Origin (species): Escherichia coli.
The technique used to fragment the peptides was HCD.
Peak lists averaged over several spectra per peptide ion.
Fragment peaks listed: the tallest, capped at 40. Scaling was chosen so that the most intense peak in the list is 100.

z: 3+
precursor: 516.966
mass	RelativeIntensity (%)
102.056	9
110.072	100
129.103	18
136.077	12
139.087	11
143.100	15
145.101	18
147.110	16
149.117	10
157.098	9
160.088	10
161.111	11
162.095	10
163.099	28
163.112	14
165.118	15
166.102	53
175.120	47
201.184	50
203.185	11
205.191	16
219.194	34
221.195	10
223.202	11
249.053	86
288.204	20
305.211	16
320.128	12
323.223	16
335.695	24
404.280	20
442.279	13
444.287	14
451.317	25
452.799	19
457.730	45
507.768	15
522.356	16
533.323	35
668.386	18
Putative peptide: [+304.2054]-VEHEDIAK[+304.2054]
Estimated confidence: very high
Elemental formula: C54[13C]14H113N17[15N]2O21 | Intensity explained: 31% | Source protein: Aminopeptidase N (pepN, P04825) | Order not fixed by the main ion series: E4-D5
Annotation: imm(E) = 102.056, imm(H) = 110.072, whole tag = 305.211, b3^2 = 335.695, b1 = 404.280, y1 = 451.317, b5^2 = 457.730, y2 = 522.356, b2 = 533.323